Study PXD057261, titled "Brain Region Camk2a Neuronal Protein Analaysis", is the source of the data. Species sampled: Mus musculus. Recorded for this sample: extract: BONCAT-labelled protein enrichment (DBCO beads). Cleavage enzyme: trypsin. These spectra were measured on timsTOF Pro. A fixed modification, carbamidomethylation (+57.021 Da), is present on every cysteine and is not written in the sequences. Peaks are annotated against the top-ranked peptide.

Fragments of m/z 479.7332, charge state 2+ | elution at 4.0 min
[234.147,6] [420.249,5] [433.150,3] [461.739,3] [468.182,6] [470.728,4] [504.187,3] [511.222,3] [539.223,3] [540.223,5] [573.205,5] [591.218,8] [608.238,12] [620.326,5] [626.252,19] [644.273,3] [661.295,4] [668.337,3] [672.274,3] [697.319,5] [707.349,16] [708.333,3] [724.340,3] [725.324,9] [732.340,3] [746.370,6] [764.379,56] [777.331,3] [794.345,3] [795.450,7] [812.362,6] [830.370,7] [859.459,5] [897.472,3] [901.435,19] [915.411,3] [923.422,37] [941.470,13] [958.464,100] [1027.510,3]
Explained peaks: 234.15 y2, 420.25 y4, 468.18 b5, 470.73 precursor-H2O++, 539.22 b6, 608.24 b7-H2O, 620.33 y6, 626.25 b7, 707.35 y7, 725.32 b8, 746.37 y8-H2O, 764.38 y8, 794.35 b9-H2O, 812.36 b9, 901.44 y9, 958.46 precursor
Candidates, best first:
1. GHGSEASVSK (confidence 99%)
Modified residues: none
Chemical formula: C38H63N13O16
Precursor mass error: +0.3 ppm
Matched intensity: 66%
Cleavages seen: 9 of 9